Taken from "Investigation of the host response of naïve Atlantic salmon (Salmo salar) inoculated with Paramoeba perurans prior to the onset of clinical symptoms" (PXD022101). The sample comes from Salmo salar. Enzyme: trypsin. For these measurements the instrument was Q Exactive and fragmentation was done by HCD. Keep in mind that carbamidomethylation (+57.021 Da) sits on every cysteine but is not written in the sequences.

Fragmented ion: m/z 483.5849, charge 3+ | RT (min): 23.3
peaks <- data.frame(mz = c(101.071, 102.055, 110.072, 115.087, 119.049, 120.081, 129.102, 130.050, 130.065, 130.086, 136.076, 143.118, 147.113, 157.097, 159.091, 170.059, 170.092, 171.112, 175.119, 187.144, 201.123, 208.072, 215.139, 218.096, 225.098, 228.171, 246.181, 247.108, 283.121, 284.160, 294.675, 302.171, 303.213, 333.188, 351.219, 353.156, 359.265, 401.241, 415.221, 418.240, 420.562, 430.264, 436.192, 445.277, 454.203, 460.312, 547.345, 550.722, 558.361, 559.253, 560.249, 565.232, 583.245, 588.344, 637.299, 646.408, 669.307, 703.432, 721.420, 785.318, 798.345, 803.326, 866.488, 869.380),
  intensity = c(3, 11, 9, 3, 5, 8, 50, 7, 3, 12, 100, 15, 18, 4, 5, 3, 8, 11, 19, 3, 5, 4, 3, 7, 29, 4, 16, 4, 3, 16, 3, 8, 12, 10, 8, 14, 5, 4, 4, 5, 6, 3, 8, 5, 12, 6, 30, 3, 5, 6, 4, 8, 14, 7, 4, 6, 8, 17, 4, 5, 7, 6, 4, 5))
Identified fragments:
mz,ion
136.076,immonium Y
129.102,y1-H2O
547.345,y5
225.098,b2
147.113,y1
703.432,y7
284.160,internal STL-H2O
246.181,y2
583.245,b5
353.156,b3
454.203,b4
130.086,y1-NH3
102.055,immonium E
110.072,immonium H
302.171,internal STL
565.232,b5-H2O
436.192,b4-H2O
646.408,y6
803.326,b7
460.312,y4
359.265,y3
785.318,b7-H2O
401.241,internal VSTL
157.097,internal GV
228.171,y2-H2O
866.488,y8
215.139,internal TL
187.144,internal TL-CO
101.071,immonium Q
283.121,b5-H2O^2
Candidate sequences: {"SHQTEYGVSTLVK": "near certain, 99%"}
Mods: none
Molecular formula: C63H101N17O22
Theoretical neutral mass: 1447.7307 Da
Precursor mass error: +1.5 ppm
Matched intensity: 66%
Bonds covered: 11 of 12
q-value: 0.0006
From protein: Apolipoprotein B-100 (LOC106571178, A0A1S3M854)
Protein positions: 260-272
Species: Salmo salar
Observed mass: 1447.733 Da
Cleavage: one end was not made by the enzyme
Order not fixed by the main ion series: S1-H2